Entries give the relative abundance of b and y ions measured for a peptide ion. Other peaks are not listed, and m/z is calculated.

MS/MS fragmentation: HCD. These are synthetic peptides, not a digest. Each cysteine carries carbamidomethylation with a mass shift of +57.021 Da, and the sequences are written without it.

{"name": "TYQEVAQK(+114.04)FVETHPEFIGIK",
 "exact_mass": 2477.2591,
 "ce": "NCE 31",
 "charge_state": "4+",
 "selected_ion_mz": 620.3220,
 "mz_array": [147.113, 260.197, 265.118, 317.218, 402.237, 470.766, 521.290, 553.635, 585.811, 596.321, 620.000, 635.346, 653.023, 708.880, 738.723, 803.466, 829.949, 893.978, 929.497, 940.525, 979.031, 1041.573, 1043.552, 1170.615],
 "intensity_array": [560, 110, 480, 180, 150, 140, 350, 130, 340, 110, 970, 740, 170, 950, 230, 1000, 580, 210, 580, 160, 250, 150, 150, 150],
 "assignment": ["y1", "y2", "b2", "y3", "y7++", "y8++", "y9++", "y13+++", "y10++", "y14+++", "y15+++", "y11++", "y16+++", "y12++", "y18+++", "y7", "y13++", "y14++", "y15++", "y8", "y16++", "y9", "y17++", "y10"]}

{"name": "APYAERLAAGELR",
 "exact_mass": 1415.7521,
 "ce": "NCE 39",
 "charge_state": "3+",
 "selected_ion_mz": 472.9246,
 "mz_array": [169.097, 175.119, 288.203, 332.160, 443.267, 474.267, 507.788, 543.307, 545.304, 616.341, 624.838, 673.365, 729.425],
 "intensity_array": [80, 190, 400, 20, 100, 60, 70, 520, 90, 160, 1000, 120, 100],
 "assignment": ["b2", "y1", "y2", "b3", "y8++", "y4", "y9++", "y10++", "y5", "y6", "y11++", "y12++", "y7"]}

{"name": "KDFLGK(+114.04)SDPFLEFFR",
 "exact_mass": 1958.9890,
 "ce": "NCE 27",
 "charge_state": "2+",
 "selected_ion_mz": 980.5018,
 "mz_array": [175.119, 244.129, 322.187, 391.198, 469.256, 504.282, 598.298, 711.382, 785.407, 803.441, 858.941, 890.473, 916.454, 955.504, 1005.500, 1070.531, 1157.563, 1362.705, 1399.700, 1456.722],
 "intensity_array": [110, 50, 50, 90, 80, 140, 80, 50, 60, 180, 160, 70, 100, 1000, 660, 110, 380, 50, 80, 320],
 "assignment": ["y1", "b2", "y2", "b3", "y3", "b4", "y4", "y5", "y12++", "b6", "y13++", "b7", "y14++", "y7", "b8", "y8", "y9", "b11", "y10", "y11"]}

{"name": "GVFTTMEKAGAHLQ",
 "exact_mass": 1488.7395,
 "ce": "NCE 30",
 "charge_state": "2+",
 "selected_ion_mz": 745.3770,
 "mz_array": [147.076, 157.097, 260.160, 304.166, 397.219, 405.213, 468.257, 492.750, 506.261, 525.278, 543.274, 547.271, 593.798, 596.315, 615.800, 637.301, 667.332, 672.342, 716.866, 724.410, 766.344, 853.453, 965.476, 984.493, 1022.498, 1085.541, 1093.535, 1186.589, 1230.594, 1333.657],
 "intensity_array": [750, 240, 520, 440, 400, 290, 90, 70, 80, 320, 360, 40, 570, 520, 980, 80, 1000, 380, 70, 530, 80, 550, 130, 630, 70, 670, 270, 470, 240, 120],
 "assignment": ["y1", "b2", "y2", "b3", "y3", "b4", "y4", "y9++", "b5", "y5", "y10++", "b11++", "y11++", "y6", "b12++", "b6", "y12++", "b13++", "y13++", "y7", "b7", "y8", "b9", "y9", "b10", "y10", "b11", "y11", "b12", "y12"]}

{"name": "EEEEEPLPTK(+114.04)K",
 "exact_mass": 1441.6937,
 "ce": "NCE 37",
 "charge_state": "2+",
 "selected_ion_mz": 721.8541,
 "mz_array": [147.113, 259.092, 388.135, 389.251, 399.248, 490.298, 517.178, 587.351, 700.435, 797.488, 926.531, 1055.573, 1184.616],
 "intensity_array": [30, 410, 120, 240, 20, 100, 30, 1000, 80, 380, 30, 20, 20],
 "assignment": ["y1", "b2", "b3", "y2", "y6++", "y3", "b4", "y4", "y5", "y6", "y7", "y8", "y9"]}

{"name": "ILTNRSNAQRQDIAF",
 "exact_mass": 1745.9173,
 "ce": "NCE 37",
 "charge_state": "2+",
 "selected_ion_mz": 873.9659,
 "mz_array": [166.086, 227.175, 237.123, 328.223, 577.823, 598.367, 641.852, 699.366, 710.358, 755.908, 791.426, 799.442, 870.479, 877.453, 948.490, 998.538, 1062.533, 1149.565],
 "intensity_array": [60, 150, 60, 30, 90, 80, 50, 1000, 40, 60, 60, 40, 60, 30, 30, 90, 50, 130],
 "assignment": ["y1", "b2", "y2", "b3", "b10++", "b5", "b11++", "b12++", "y12++", "b13++", "b14++", "b7", "b8", "y7", "y8", "b9", "y9", "y10"]}

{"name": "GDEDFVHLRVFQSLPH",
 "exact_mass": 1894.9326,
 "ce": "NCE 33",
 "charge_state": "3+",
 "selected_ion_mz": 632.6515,
 "mz_array": [156.077, 173.056, 253.130, 302.098, 366.214, 417.125, 453.246, 492.275, 535.257, 548.817, 564.194, 581.304, 584.791, 617.346, 658.325, 663.262, 666.880, 722.354, 728.373, 740.415, 765.870, 797.928, 800.321, 822.412, 862.449, 913.405, 983.542, 1096.626],
 "intensity_array": [420, 210, 1000, 60, 30, 100, 30, 50, 60, 110, 50, 10, 20, 240, 20, 10, 110, 60, 30, 70, 90, 70, 30, 20, 30, 10, 10, 20],
 "assignment": ["y1", "b2", "y2", "b3", "y3", "b4", "y4", "y8++", "b9++", "y9++", "b5", "y5", "b10++", "y10++", "b11++", "b6", "y11++", "b12++", "y6", "y12++", "b13++", "y13++", "b7", "b14++", "y14++", "b8", "y8", "y9"]}

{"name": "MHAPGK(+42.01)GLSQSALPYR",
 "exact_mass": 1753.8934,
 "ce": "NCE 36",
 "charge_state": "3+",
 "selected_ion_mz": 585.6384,
 "mz_array": [175.119, 218.121, 269.107, 332.665, 338.182, 340.144, 361.176, 417.727, 435.235, 461.234, 494.218, 548.319, 568.779, 619.356, 664.324, 706.388, 708.386, 721.345, 834.447, 921.479, 1034.563, 1049.520, 1091.584, 1207.589],
 "intensity_array": [280, 90, 560, 70, 100, 600, 170, 30, 940, 40, 30, 430, 10, 490, 180, 1000, 40, 620, 470, 440, 30, 10, 50, 10],
 "assignment": ["y1", "y3++", "b2", "b6++", "y2", "b3", "b7++", "y7++", "y3", "b9++", "b5", "y4", "b11++", "y5", "b6", "y6", "y13++", "b7", "y7", "y8", "y9", "b10", "y10", "b12"]}

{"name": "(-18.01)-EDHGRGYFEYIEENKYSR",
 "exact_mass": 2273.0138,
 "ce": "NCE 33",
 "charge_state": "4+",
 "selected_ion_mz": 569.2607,
 "mz_array": [175.119, 227.066, 262.151, 277.158, 289.128, 317.638, 334.180, 364.125, 398.701, 399.170, 425.214, 463.222, 472.704, 519.764, 537.225, 553.309, 577.248, 601.296, 617.276, 618.757, 634.269, 637.639, 665.817, 667.352, 675.299, 683.326, 739.352, 739.820, 796.395, 797.333, 925.437, 927.444, 944.401, 1038.521, 1073.443, 1236.507, 1349.591],
 "intensity_array": [120, 20, 190, 100, 50, 40, 140, 210, 60, 140, 770, 80, 200, 200, 1000, 220, 20, 150, 150, 590, 40, 190, 90, 260, 60, 20, 50, 80, 170, 140, 270, 40, 60, 60, 250, 130, 20],
 "assignment": ["y1", "b2", "y2", "y4++", "b5++", "b6++", "y5++", "b3", "y6++", "b7++", "y3", "y7++", "b8++", "y8++", "b9++", "y4", "b5", "y9++", "b15+++", "b10++", "b6", "y15+++", "y10++", "y5", "b11++", "y16+++", "y11++", "b12++", "y6", "b7", "y7", "y14++", "b8", "y8", "b9", "b10", "b11"]}